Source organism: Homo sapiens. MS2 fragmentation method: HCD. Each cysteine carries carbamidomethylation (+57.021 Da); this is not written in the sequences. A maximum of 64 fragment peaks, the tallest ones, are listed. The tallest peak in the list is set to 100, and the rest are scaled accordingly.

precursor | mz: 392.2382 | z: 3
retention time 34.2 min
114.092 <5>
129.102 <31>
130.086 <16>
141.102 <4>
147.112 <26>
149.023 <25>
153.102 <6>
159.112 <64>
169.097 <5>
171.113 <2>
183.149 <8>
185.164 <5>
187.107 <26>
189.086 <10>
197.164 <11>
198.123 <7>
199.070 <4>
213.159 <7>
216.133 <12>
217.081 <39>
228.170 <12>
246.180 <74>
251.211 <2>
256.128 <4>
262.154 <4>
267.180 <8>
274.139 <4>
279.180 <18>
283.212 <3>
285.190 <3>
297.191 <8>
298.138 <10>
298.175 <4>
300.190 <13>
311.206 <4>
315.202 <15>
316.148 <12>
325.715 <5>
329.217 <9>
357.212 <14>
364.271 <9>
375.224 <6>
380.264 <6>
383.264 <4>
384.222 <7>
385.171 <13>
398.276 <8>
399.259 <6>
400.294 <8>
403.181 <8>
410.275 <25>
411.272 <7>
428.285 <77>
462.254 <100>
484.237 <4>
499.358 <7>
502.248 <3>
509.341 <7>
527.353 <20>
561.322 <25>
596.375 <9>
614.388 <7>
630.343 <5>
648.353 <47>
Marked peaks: 147.112 (y1), 246.180 (y2), 375.224 (y3), 462.254 (y4), 561.322 (y5), 648.353 (y6), 216.133 (b2), 315.202 (b3), 428.285 (b4), 527.353 (b5), 614.388 (b6), 129.102 (y1-18), 130.086 (y1-17), 228.170 (y2-18), 357.212 (y3-18), 630.343 (y6-18), 198.123 (b2-18), 297.191 (b3-18), 298.175 (b3-17), 410.275 (b4-18), 509.341 (b5-18), 596.375 (b6-18), 499.358 (a5), 159.112 (SV-28 internal), 169.097 (SV-18 internal), 185.164 (VL-28 internal), 187.107 (SV internal), 189.086 (SE-28 internal), 199.070 (SE-18 internal), 213.159 (VL internal), 217.081 (SE internal), 256.128 (SVS-18 internal), 274.139 (SVS internal), 298.138 (VSE-18 internal), 300.190 (SVL internal), 316.148 (VSE internal), 399.259 (SVLV internal), 403.181 (SVSE internal)
Sequence: KSVLVSVSEVK (firm, 99%)
PTMs: none | Elemental formula: C52H95N13O17 | Monoisotopic mass: 1173.6969 Da | Explained intensity: 81% | Protein: Tripartite motif-containing protein 16 (TRIM16, O95361) | Organism: Homo sapiens | Precursor neutral mass: 1173.693 Da